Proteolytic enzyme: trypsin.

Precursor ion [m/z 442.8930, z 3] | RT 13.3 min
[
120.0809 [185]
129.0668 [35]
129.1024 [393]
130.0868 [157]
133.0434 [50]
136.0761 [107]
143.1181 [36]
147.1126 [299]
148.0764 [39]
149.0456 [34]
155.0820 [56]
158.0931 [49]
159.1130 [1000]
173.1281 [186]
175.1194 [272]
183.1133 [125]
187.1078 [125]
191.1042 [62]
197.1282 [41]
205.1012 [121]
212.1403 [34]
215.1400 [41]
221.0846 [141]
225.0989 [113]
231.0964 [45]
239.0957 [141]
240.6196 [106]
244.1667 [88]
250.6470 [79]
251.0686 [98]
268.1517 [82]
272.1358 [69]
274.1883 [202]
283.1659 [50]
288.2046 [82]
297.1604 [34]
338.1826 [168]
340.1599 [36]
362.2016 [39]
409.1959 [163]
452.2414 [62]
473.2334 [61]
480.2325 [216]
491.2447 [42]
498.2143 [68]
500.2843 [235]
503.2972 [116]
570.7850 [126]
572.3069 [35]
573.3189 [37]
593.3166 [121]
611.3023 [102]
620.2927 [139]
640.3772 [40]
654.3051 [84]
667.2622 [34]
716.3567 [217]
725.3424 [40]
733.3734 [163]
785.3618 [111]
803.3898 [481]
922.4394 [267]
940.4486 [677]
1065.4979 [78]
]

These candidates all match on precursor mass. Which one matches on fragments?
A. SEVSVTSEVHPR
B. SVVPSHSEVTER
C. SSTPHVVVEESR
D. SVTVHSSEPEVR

It's D: SVTVHSSEPEVR. b and y ion matches: 1 for A, 3 for B, 1 for C and 9 for D.

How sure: 99%
Labelled peaks: y1-NH3 (158.0931); a2 (159.1130); y1 (175.1194); b2 (187.1078); internal HS (225.0989); y4 2+ (250.6470); y2 (274.1883); b6-H2O 2+ (297.1604); internal TVH (338.1826); y4 (500.2843); y10 2+ (570.7850); y6 (716.3567); y7 (803.3898); y8-H2O (922.4394); y8 (940.4486)